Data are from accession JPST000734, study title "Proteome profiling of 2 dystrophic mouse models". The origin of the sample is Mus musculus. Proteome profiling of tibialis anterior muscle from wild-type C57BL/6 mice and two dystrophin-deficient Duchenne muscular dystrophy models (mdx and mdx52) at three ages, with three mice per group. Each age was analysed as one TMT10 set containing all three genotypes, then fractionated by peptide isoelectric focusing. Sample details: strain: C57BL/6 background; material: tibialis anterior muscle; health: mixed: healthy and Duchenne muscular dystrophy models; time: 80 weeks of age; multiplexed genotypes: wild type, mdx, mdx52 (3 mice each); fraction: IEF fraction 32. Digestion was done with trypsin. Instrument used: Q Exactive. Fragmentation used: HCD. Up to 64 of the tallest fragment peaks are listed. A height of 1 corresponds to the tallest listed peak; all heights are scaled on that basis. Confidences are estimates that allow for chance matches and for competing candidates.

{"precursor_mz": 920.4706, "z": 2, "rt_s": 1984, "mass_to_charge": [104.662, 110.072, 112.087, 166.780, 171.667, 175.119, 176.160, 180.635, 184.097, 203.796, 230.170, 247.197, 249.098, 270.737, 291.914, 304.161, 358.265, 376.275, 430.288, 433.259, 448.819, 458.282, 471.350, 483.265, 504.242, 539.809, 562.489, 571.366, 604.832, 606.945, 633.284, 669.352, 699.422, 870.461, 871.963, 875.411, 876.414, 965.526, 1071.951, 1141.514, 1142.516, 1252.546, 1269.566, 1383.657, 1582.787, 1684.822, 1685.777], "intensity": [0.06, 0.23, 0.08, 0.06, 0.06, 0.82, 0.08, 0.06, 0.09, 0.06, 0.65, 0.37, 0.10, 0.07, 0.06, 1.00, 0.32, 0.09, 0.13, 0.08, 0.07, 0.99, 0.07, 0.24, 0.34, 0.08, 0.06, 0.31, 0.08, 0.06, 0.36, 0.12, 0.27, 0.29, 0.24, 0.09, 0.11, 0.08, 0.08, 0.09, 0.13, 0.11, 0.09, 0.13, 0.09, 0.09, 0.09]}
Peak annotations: 110.072 = immonium H | 112.087 = immonium R-NH3 | 175.119 = y(1) | 230.170 = tag ion | 304.161 = y(2) | 430.288 = a(1) | 458.282 = b(1) | 504.242 = y(4) | 539.809 = b(6)++ | 571.366 = b(2) | 633.284 = y(5) | 699.422 = b(3) | 875.411 = y(7) | 965.526 = b(5) | 1141.514 = y(9) | 1252.546 = y(10)-NH3 | 1269.566 = y(10)
Top candidate: [TMT6plex]-K[Succinyl]IQHELEEAEER
Estimated probability: 0.45
Next best: [TMT6plex]-K[Succinyl]LQHELEEAEER, 0.45
The I/L forms fit the peaks equally well.
Measured neutral mass: 1838.927 Da